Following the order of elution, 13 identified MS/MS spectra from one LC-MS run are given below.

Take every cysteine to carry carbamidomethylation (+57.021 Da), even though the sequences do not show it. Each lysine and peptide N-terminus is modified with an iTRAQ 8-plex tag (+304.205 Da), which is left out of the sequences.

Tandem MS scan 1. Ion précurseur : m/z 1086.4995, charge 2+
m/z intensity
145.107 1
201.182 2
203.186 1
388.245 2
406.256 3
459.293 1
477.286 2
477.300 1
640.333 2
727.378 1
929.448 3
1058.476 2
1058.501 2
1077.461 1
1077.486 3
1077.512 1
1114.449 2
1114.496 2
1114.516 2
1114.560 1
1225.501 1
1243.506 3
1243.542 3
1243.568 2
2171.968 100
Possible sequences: {"TAYSSDEPSSGGYGGGYGR": "90%"}
Explained intensity: 13% | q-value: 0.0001 | Protein match: Abscisic stress-ripening protein (Ahy_A09g041660, A0A445BDG1) | Residues: 93-111 | Order taken from the database: Y3-D6, P8-R19
Matched peaks:
1114.496 → y12+
1243.542 → y13+
406.256 → b1+
477.300 → b2+
929.448 → b6+
1058.501 → b7+
459.293 → b2-H2O+
1077.486 → precursor-H2O++

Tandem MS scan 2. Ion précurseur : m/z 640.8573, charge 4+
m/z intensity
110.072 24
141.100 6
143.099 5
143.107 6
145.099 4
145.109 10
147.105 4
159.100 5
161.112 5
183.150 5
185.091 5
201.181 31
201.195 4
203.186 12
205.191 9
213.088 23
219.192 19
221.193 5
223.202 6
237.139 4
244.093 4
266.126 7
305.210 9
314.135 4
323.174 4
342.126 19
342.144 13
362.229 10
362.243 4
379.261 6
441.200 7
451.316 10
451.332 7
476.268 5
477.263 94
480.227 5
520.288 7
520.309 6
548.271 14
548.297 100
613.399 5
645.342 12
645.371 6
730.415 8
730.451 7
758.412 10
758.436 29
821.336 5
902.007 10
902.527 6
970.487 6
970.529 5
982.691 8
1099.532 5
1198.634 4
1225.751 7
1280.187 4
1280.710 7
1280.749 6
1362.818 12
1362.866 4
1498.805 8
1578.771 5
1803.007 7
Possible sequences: {"GDAPLPDEVHQDVKK": "99%"}
Explained intensity: 56% | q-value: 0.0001 | Protein match: Bet v I/Major latex protein domain-containing protein (Ahy_B04g070188, A0A444ZFF7) | Residues: 123-137 | Order taken from the database: P6-D7, E8-V9, Q11-D12, V13-K14
Matched peaks:
451.316 → y1+
982.691 → y3+
1225.751 → y5+
613.399 → y5++
1362.818 → y6+
1803.007 → y10+
902.007 → y10++
362.229 → b1+
477.263 → b2+
548.297 → b3+
645.342 → b4+
758.436 → b5+
970.529 → b7+
1198.634 → b9+
1578.771 → b12+
520.309 → a3+
185.091 → internal-PD-CO
213.088 → internal-PD
244.093 → internal-QD
266.126 → internal-HQ
441.200 → internal-PDEV
110.072 → H immonium
305.210 → whole tag

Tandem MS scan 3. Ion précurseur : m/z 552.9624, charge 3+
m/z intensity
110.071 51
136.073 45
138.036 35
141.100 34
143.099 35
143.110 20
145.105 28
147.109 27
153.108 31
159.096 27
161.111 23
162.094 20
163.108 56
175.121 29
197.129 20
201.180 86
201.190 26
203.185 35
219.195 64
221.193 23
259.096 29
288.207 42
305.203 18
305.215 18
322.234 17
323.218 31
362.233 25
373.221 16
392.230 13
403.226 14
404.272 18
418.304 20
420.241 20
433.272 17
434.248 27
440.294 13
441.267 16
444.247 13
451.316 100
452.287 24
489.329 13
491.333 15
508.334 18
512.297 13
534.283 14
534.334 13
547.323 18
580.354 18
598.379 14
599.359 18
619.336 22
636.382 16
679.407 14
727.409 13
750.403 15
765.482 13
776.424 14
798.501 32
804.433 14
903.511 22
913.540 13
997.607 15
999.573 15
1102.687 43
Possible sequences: {"FVQNHQVPDLR": "90%"}
Explained intensity: 16% | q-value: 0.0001 | Order taken from the database: V2-Q3, N4-H5, V7-P8
Matched peaks:
175.121 → y1+
288.207 → y2+
403.226 → y3+
599.359 → y5+
727.409 → y6+
452.287 → b1+
679.407 → b3+
776.424 → b4-NH3+
619.336 → b8-NH3++
110.071 → H immonium
305.215 → whole tag

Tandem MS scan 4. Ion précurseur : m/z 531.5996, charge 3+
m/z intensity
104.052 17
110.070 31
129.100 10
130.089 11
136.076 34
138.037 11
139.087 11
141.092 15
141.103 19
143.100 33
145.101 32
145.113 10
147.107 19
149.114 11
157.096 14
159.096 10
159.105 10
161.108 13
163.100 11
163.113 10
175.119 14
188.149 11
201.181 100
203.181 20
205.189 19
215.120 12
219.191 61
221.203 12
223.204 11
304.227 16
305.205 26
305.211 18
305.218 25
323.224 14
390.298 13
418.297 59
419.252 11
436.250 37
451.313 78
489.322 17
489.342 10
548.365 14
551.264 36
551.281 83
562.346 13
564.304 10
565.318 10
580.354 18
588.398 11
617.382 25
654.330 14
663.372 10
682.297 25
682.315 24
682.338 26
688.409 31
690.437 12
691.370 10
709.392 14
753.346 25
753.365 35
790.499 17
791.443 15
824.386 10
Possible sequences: {"MDMAMEEK": "99%"}
Explained intensity: 25% | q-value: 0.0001 | Protein match: XS domain-containing protein (Ahy_A03g011363, A0A445DQL1) | Residues: 285-292 | Order taken from the database: none
Matched peaks:
451.313 → y1+
580.354 → y2+
709.392 → y3+
436.250 → b1+
551.281 → b2+
682.315 → b3+
753.365 → b4+
562.346 → y2-H2O+
654.330 → a3+
104.052 → M immonium
305.211 → whole tag

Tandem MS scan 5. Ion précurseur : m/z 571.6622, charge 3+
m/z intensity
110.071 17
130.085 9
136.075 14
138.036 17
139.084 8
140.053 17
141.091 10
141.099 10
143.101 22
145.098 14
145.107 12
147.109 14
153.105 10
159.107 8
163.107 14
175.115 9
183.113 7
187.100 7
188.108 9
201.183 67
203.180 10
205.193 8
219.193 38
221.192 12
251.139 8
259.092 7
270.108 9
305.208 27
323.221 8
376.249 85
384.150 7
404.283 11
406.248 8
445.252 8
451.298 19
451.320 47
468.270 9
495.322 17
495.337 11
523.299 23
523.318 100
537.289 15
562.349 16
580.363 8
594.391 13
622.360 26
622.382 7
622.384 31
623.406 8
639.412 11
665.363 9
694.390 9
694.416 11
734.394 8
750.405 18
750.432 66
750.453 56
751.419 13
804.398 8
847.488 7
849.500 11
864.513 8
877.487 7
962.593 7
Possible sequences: {"AFVQVLGNEK": "99%"}
Explained intensity: 38% | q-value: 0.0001 | Protein match: NAD-dependent epimerase/dehydratase domain-containing protein (Ahy_A02g009633, A0A445EHL4) | Residues: 262-271 | Order taken from the database: none
Matched peaks:
451.320 → y1+
580.363 → y2+
694.416 → y3+
751.419 → y4+
864.513 → y5+
376.249 → b1+
523.318 → b2+
622.384 → b3+
750.453 → b4+
849.500 → b5+
962.593 → b6+
562.349 → y2-H2O+
734.394 → y4-NH3+
847.488 → y5-NH3+
495.322 → a2+
594.391 → a3+

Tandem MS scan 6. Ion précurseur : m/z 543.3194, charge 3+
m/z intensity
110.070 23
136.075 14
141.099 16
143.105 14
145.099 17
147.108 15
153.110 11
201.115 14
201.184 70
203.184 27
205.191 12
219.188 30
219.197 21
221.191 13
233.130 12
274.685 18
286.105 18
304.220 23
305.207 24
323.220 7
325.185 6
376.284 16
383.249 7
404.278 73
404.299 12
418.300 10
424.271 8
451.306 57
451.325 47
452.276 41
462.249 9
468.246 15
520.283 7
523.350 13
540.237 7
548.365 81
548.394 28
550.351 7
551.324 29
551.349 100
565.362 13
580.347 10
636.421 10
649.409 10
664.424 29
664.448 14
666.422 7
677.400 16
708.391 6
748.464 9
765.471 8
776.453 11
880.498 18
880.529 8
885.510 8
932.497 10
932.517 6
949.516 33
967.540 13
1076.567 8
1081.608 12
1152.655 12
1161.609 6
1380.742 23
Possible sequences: {"VFITDSLPK": "99%"}
Explained intensity: 40% | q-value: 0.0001 | Order taken from the database: none
Matched peaks:
451.306 → y1+
548.365 → y2+
274.685 → y2++
748.464 → y4+
404.278 → b1+
551.349 → b2+
664.424 → b3+
765.471 → b4+
880.498 → b5+
967.540 → b6+
949.516 → b6-H2O+
376.284 → a1+
523.350 → a2+
636.421 → a3+
305.207 → whole tag

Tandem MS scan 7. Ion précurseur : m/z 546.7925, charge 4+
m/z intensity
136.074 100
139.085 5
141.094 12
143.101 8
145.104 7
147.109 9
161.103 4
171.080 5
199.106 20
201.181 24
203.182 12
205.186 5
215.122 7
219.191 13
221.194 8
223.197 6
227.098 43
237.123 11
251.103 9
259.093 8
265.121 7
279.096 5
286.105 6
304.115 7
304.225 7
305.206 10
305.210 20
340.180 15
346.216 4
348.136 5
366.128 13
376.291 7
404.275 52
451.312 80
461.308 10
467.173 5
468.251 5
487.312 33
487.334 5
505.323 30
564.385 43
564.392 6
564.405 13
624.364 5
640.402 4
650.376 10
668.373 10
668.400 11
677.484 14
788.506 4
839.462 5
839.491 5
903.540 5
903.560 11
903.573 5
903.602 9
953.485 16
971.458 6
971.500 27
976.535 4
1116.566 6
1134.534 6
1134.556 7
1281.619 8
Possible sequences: {"VTYTSDYFPELLK": "99%"}
Explained intensity: 54% | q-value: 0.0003 | Order taken from the database: T4-D6, P9-E10
Matched peaks:
451.312 → y1+
564.405 → y2+
677.484 → y3+
903.573 → y5+
404.275 → b1+
505.323 → b2+
668.400 → b3+
971.500 → b6+
1134.556 → b7+
1281.619 → b8+
788.506 → y4-H2O+
487.312 → b2-H2O+
650.376 → b3-H2O+
953.485 → b6-H2O+
1116.566 → b7-H2O+
376.291 → a1+
640.402 → a3+
251.103 → internal-DY-CO
279.096 → internal-DY
366.128 → internal-SDY
467.173 → internal-YTSD
136.074 → Y immonium
305.210 → whole tag

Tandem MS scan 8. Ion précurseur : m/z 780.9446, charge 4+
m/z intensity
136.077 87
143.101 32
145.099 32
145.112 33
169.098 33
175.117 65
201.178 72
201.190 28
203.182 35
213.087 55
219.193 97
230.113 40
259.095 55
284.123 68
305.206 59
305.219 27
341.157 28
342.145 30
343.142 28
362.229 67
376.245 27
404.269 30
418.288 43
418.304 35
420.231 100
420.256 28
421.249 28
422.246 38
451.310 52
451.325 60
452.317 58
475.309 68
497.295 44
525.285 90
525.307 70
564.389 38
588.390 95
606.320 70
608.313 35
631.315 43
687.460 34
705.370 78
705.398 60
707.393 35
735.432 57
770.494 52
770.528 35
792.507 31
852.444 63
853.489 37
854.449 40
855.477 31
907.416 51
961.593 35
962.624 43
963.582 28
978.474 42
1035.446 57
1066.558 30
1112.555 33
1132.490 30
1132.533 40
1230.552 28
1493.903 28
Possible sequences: {"GYPLVLNKPPTLAGLAFEQAAWR": "90%"}
Explained intensity: 17% | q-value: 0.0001 | Order taken from the database: P3-L4, V5-K8, P9-L15, A16-E18, Q19-W22
Matched peaks:
175.117 → y1+
631.315 → y5+
978.474 → y8+
362.229 → b1+
525.307 → b2+
735.432 → b4+
1493.903 → b8+
497.295 → a2+
136.077 → Y immonium

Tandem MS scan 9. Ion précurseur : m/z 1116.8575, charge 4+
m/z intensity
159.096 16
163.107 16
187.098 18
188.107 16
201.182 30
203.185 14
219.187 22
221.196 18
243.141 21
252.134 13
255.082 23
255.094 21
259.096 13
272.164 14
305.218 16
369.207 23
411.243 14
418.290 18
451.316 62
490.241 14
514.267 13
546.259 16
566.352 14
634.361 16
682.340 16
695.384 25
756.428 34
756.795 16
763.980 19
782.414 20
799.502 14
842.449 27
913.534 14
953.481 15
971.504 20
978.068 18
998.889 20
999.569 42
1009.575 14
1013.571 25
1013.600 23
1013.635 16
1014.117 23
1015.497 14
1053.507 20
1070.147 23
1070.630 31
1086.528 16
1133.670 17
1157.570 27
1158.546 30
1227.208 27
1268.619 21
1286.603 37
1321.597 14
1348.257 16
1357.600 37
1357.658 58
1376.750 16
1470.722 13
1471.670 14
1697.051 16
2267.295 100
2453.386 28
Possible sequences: {"KKIEDAVEEAIQWLEGNQLAEADEFEDK": "99%"}
Explained intensity: 44% | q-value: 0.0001 | Order taken from the database: K1-D5, L14-E15, G16-Q18
Matched peaks:
451.316 → y1+
566.352 → y2+
695.384 → y3+
842.449 → y4+
971.504 → y5+
1086.528 → y6+
1157.570 → y7+
1286.603 → y8+
1357.658 → y9+
1470.722 → y10+
763.980 → b5++
799.502 → b6++
1697.051 → b7+
978.068 → b9++
1013.600 → b10++
1070.147 → b11++
2267.295 → b12+
2453.386 → b13+
1227.208 → b13++
1348.257 → b15++
998.889 → b18+++
953.481 → y5-H2O+
1268.619 → y8-H2O+

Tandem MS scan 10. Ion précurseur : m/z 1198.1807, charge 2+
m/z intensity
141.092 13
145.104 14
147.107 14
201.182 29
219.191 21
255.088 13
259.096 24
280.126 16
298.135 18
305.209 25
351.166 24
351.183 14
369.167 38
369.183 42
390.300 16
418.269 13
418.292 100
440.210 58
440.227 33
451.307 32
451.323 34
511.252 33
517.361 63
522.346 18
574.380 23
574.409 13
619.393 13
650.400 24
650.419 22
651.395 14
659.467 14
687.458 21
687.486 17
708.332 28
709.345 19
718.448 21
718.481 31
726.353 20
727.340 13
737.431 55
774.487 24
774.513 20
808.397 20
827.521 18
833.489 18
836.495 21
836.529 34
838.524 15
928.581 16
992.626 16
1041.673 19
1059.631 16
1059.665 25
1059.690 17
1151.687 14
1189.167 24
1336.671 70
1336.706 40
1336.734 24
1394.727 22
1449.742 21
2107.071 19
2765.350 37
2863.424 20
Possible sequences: {"LVGLSATLPNYEDVALFLR": "99%"}
Explained intensity: 31% | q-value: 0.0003 | Order taken from the database: A6-T7, P9-E12, A15-R19
Matched peaks:
619.393 → y5+
718.448 → y6+
833.489 → y7+
1336.706 → y11+
1449.742 → y12+
418.292 → b1+
517.361 → b2+
574.380 → b3+
687.458 → b4+
774.513 → b5+
1059.665 → b8+
827.521 → b6-H2O+
928.581 → b7-H2O+
1041.673 → b8-H2O+
390.300 → a1+
659.467 → a4+
1189.167 → precursor-H2O++
305.209 → whole tag

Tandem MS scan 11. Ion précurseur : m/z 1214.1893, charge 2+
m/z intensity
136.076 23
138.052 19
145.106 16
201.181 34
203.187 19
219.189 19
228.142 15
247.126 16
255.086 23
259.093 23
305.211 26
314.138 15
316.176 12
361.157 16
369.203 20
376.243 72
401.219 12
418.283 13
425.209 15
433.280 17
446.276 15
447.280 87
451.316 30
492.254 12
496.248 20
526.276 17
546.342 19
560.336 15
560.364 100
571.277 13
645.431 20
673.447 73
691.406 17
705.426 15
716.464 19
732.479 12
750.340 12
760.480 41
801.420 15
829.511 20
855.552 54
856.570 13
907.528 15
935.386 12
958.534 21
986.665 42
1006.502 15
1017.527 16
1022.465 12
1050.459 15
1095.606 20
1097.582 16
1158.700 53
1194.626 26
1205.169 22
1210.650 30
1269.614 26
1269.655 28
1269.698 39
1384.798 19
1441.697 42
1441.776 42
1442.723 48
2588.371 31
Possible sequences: {"AAILSILGDSSSTTLYEIIR": "90%"}
Explained intensity: 43% | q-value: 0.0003 | Protein match: DRBM domain-containing protein (Ahy_A03g011345, A0A445DQH0) | Residues: 193-212 | Order taken from the database: G8-D9, S12-T13, T14-R20
Matched peaks:
907.528 → y7+
1095.606 → y9+
1269.655 → y11+
1441.697 → y13+
376.243 → b1+
447.280 → b2+
560.364 → b3+
673.447 → b4+
760.480 → b5+
986.665 → b7+
1158.700 → b9+
855.552 → b6-H2O+
732.479 → a5+
1205.169 → precursor-H2O++
136.076 → Y immonium
305.211 → whole tag

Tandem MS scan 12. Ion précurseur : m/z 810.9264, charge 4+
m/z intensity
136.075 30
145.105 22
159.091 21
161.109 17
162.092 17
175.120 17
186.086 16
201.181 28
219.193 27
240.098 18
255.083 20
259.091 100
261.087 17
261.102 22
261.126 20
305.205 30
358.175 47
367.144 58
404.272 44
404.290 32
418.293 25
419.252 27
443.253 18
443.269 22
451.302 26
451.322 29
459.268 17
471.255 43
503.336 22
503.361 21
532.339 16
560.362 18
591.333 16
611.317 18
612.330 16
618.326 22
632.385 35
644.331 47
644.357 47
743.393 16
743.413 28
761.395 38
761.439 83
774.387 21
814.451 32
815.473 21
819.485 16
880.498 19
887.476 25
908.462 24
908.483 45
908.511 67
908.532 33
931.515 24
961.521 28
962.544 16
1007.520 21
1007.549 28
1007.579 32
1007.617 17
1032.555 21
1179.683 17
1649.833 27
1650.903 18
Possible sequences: {"VVEEFVMEQPVPPYLFAFAVGQLGNR": "90%"}
Explained intensity: 28% | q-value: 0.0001 | Order taken from the database: V1-E3, M7-F16, G21-Q22, L23-N25
Matched peaks:
175.120 → y1+
459.268 → y4+
644.357 → y6+
743.413 → y7+
814.451 → y8+
961.521 → y9+
1032.555 → y10+
632.385 → b3+
761.439 → b4+
908.511 → b5+
1007.579 → b6+
358.175 → internal-PPY
618.326 → internal-PPYLF
136.075 → Y immonium

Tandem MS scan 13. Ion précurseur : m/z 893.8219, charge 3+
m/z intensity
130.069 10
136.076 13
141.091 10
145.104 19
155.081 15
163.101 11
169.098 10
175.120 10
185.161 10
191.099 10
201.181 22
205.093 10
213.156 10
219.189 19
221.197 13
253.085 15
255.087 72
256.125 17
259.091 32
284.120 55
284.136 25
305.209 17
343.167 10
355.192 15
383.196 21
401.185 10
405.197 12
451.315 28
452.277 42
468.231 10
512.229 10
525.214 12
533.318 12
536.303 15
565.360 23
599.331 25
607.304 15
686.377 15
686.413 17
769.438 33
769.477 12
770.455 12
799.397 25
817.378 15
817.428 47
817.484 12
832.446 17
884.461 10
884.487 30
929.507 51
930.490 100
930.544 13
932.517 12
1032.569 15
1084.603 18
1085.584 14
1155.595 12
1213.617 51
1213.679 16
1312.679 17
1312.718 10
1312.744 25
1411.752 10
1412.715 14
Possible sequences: {"FFSMLPGEVVLASLDGFNK": "99%"}
Explained intensity: 40% | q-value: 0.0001 | Protein match: Senescence domain-containing protein (Ahy_Scaffold1g107119, A0A444WUM3) | Residues: 363-381 | Order taken from the database: F2-S3, P6-E8, L11-A12, S13-L14, G16-F17
Matched peaks:
451.315 → y1+
565.360 → y2+
769.438 → y4+
884.487 → y5+
1084.603 → y7+
452.277 → b1+
686.377 → b3+
817.428 → b4+
930.490 → b5+
1213.617 → b8+
1312.679 → b9+
1411.752 → b10+
1032.569 → y17-NH3++
799.397 → b4-H2O+
284.120 → internal-PGE
305.209 → whole tag

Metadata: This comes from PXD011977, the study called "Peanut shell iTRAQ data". The analysed material came from Arachis hypogaea. Sample details: run type: fraction series; material: shell; extract: high-pH reversed-phase peptide fraction; itraq channels: mixed treatment conditions. The proteins were cleaved with trypsin. Tandem mass spectra were obtained on TripleTOF 5600.